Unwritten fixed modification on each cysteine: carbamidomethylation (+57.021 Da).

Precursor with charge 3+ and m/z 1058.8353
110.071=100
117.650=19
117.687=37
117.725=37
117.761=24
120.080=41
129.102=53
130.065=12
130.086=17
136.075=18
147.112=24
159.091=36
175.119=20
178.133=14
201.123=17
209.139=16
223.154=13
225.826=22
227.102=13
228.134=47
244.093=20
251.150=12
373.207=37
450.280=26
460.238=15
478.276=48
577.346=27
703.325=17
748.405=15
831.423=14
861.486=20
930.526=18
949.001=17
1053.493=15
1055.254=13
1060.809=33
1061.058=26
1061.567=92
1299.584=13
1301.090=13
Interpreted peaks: 147.11 -> y1 +K; 373.21 -> y3 +PE; 460.24 -> y4 +S; 703.33 -> y6 +EN; 831.42 -> y7 +K; 1299.58 -> y22^2; 228.13 -> b2 +LN; 478.28 -> b4 +IH; 577.35 -> b5 +V; 748.41 -> b7 +GN; 861.49 -> b8 +I; 129.10 -> y1-H2O; 130.09 -> y1-NH3; 450.28 -> a4; 201.12 -> internal IS; 223.15 -> internal IH-CO; 227.10 -> internal PE; 244.09 -> internal DQ; 251.15 -> internal IH; 110.07 -> imm H; 120.08 -> imm F; 159.09 -> imm W
Best hit: LNIHVGNISLVDQFEWDM[Oxidation]SEKENSPEK
How sure: probable
Lower-ranked matches: nothing close
Modified residues: oxidation on M18
Formula: C138H212N36O48S
Precursor error: -4.2 ppm
Backbone bonds with an ion: 10 of 26
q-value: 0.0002
Protein: SWI/SNF-related matrix-associated actin-dependent regulator of chromatin subfamily B member 1 (SMARCB1, Q12824)
Species: Homo sapiens
Neutral mass: 3173.484 Da
Residues whose order the peaks leave open: L1-N2, I3-H4, G6-N7, S9-E20, E22-N23, P25-E26

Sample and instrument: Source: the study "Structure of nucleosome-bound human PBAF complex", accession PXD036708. Species: Homo sapiens. The digestion used trypsin. How were the spectra acquired? On Q Exactive, using HCD.